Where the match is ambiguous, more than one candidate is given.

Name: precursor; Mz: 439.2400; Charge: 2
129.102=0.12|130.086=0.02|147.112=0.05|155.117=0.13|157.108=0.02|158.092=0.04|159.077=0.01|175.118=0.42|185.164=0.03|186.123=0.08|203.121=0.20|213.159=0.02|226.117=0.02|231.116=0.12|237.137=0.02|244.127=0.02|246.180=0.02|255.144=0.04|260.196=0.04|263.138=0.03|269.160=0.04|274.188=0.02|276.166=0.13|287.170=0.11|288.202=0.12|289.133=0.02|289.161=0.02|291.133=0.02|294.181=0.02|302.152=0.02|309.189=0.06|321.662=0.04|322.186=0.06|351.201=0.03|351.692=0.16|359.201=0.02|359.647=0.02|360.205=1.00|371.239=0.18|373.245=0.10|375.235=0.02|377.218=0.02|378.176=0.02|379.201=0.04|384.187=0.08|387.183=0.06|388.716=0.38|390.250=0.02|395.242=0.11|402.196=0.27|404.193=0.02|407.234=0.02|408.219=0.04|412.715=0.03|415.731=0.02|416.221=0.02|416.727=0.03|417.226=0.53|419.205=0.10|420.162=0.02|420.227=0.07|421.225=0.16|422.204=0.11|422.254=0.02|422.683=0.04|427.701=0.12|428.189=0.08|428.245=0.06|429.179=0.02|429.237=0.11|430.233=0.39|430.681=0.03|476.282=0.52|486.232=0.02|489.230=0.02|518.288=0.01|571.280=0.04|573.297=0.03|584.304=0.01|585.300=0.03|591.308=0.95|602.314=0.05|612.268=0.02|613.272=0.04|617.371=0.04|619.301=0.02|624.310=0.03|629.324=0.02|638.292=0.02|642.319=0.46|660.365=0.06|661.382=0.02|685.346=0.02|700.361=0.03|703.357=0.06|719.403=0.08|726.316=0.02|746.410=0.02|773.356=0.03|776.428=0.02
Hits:
1. TGKDSITR: almost certain
Mods: none
Elemental formula: C35H64N12O14
Calculated mass: 876.4665 Da
Precursor error: -1.2 ppm
Backbone bonds with an ion: 7 of 7
Order not shown by the fragments: none
Interpreted peaks: 360.205 -> y6 2+ | 591.308 -> y5 | 476.282 -> y4 | 175.118 -> y1 | 430.233 -> parent-H2O 2+ | 388.716 -> y7 2+ | 402.196 -> b4 | 371.239 -> y3-H2O | 351.692 -> y6-NH3 2+ | 276.166 -> y2 | 287.170 -> b3 | 719.403 -> y6 | 384.187 -> b4-H2O | 186.123 -> internal-GK | 703.357 -> b7 | 602.314 -> b6 | 158.092 -> y1-NH3 | 269.160 -> b3-H2O | 573.297 -> y5-H2O | 351.201 -> y6-H2O 2+ | 489.230 -> b5 | 685.346 -> b7-H2O | 776.428 -> y7 | 157.108 -> y1-H2O | 244.127 -> internal-KD | 159.077 -> b2 | 584.304 -> b6-H2O

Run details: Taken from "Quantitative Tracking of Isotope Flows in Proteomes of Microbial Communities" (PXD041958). The study develops a proteomic stable isotope probing method that identifies and quantifies 15N incorporation into thousands of proteins from microbial community samples. It was validated with acid mine drainage biofilm standards of known 15N enrichment and then used to follow 15N flow from established into regrowing biofilms over time. These runs are repeat injections of one dynamic SIP sample at the first time point. Recorded for this sample: organism: acid mine drainage microbial community; material: biofilm; time: time point 0; setting: laboratory bioreactor, 40 °C, aerobic. The protease used was trypsin. The spectra come from LTQ Orbitrap Velos, and fragmentation was by CID.